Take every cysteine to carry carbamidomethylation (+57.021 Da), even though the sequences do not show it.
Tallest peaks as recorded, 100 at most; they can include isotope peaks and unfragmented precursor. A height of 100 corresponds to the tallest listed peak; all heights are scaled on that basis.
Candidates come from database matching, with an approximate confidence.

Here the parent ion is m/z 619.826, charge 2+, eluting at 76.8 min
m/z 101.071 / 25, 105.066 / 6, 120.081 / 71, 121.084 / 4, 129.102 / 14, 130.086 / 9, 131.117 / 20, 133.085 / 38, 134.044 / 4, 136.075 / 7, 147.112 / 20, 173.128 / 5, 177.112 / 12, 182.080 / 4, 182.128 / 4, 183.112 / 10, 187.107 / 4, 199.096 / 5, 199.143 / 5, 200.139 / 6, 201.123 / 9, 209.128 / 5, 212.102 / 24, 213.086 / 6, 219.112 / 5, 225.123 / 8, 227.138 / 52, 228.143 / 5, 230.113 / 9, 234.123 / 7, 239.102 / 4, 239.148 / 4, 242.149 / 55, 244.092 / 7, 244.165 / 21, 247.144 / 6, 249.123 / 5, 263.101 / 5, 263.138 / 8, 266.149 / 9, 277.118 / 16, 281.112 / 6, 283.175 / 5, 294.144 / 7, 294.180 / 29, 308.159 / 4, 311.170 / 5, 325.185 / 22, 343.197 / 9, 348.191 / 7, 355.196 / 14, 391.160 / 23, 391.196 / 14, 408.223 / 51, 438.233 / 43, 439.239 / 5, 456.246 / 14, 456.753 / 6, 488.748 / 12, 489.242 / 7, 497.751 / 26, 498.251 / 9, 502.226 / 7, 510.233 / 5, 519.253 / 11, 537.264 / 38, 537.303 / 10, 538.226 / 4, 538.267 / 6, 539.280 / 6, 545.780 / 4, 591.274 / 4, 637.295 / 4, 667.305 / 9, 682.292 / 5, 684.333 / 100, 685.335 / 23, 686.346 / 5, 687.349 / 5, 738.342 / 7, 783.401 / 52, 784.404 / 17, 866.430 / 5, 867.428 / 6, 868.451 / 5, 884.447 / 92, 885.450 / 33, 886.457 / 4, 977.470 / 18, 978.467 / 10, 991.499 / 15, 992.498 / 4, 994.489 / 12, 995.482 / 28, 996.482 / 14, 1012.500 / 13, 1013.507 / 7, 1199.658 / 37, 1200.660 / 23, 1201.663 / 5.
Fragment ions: imm(Q) at 101.071 | imm(F) at 120.081 | imm(F) isotope at 121.084 | y(1)-H2O at 129.102 | y(1)-NH3 at 130.086 | y(1) at 147.112 | TV-CO internal at 173.128 | TV-H2O internal at 183.112 | a(2) at 199.143 | TV internal at 201.123 | b(2)-H2O at 209.128 | QT-H2O internal at 212.102 | b(2) at 227.138 | b(2) isotope at 228.143 | QT internal at 230.113 | LQ internal at 242.149 | EN internal at 244.092 | VF internal at 247.144 | FE-CO internal at 249.123 | FE internal at 277.118 | y(2) at 294.180 | LQT-H2O internal at 325.185 | LQT internal at 343.197 | TVF internal at 348.191 | b(3) at 355.196 | FEN internal at 391.160 | y(3)-NH3 at 391.196 | y(3) at 408.223 | b(4)-H2O at 438.233 | b(4)-H2O isotope at 439.239 | b(4) at 456.246 | y(8)-H2O++ at 497.751 | y(8)-H2O++ isotope at 498.251 | y(4)-H2O at 519.253 | y(4) at 537.264 | b(5)-H2O at 537.303 | FENF internal at 538.226 | y(4) isotope at 538.267 | y(5)-NH3 at 667.305 | y(5) at 684.333 | y(5) isotope at 685.335 | y(6) at 783.401 | y(6) isotope at 784.404 | y(7)-H2O at 866.430 | y(7)-NH3 at 867.428 | y(7) at 884.447 | y(7) isotope at 885.450 | y(7) 2nd isotope at 886.457 | y(8)-H2O at 994.489 | y(8)-NH3 at 995.482 | y(8)-NH3 isotope at 996.482 | y(8) at 1012.500 | y(8) isotope at 1013.507
Proposed sequence: (+42.01)-ALQTVFENFK (prob. 0.99)
Modifications: acetylation on the N-terminus
Molecular formula: C58H87N13O17
Bonds covered: 8 of 9
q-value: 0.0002
From protein: Dual serine/threonine and tyrosine protein kinase (LOC116307807, A0A6P8J227)
Residues: 2-11
Order taken from the database: A1-L2

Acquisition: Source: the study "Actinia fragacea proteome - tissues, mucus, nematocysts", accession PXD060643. The sample comes from Actinia fragacea. Sample conditions: material: nematocysts; extract: SDT buffer protein extract, trypsin digest. The proteins were cleaved with trypsin. The instrument was Q Exactive HF.